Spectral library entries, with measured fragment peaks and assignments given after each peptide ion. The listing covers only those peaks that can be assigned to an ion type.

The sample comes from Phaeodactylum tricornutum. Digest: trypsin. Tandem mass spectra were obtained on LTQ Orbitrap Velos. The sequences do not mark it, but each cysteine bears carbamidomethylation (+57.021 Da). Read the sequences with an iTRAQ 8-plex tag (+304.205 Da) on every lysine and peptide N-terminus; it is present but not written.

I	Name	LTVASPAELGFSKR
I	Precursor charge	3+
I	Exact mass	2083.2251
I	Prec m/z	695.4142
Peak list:
173.128/1040 <internal TV-CO>, 175.119/1515 <y1>, 201.124/829 <internal TV>,
298.140/1107 <internal PAE>, 390.298/997 <a1>, 418.292/9411 <b1>,
501.333/754 <b2-H2O>, 506.314/2940 <y6^2+>, 519.340/3070 <b2>,
600.399/669 <b3-H2O>, 618.409/2427 <b3>, 654.879/6343 <y9^2+>,
689.450/2303 <b4>, 689.745/1490 <precursor-NH3^3+>, 698.396/3043 <y10^2+>,
733.914/4640 <y11^2+>, 758.469/799 <b5-H2O>, 776.480/3011 <b5>,
783.446/2362 <y12^2+>, 824.961/885 <y13-H2O^2+>, 833.973/10000 <y13^2+>,
841.514/796 <y4>, 881.508/1644 <y5-NH3>, 898.536/3435 <y5>,
944.565/873 <b7>, 1011.619/2349 <y6>, 1073.597/1153 <b8>,
1140.663/1026 <y7>, 1308.756/4625 <y9>, 1395.781/1479 <y10>,
1466.812/1766 <y11>
$$$$
Confidence: 0.99

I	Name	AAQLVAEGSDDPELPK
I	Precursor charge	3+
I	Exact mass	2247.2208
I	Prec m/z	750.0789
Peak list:
102.055/229 <immonium E>, 199.107/598 <internal PE-CO>, 201.087/306 <internal AE>,
227.102/2568 <internal PE>, 258.108/230 <internal AEG>, 274.688/1741 <y2^2+>,
305.209/775 <intact tag>, 331.230/362 <y3^2+>, 340.187/856 <internal PEL>,
342.129/579 <internal DPE>, 375.115/428 <internal GSDD>, 376.247/809 <b1>,
444.277/971 <y5^2+>, 447.285/778 <b2>, 451.314/1896 <y1>,
548.367/10000 <y2>, 575.342/2771 <b3>, 661.452/1530 <y3>,
688.425/3406 <b4>, 759.500/225 <a5>, 787.494/3484 <b5>,
790.491/388 <y4>, 858.530/2053 <b6>, 887.546/1960 <y5>,
987.573/1445 <b7>, 1002.577/282 <y6>, 1131.633/261 <b9>,
1246.664/445 <b10>, 1343.659/219 <b11-H2O>, 1361.675/2126 <b11>,
1587.785/269 <b13>
$$$$
Confidence: 0.99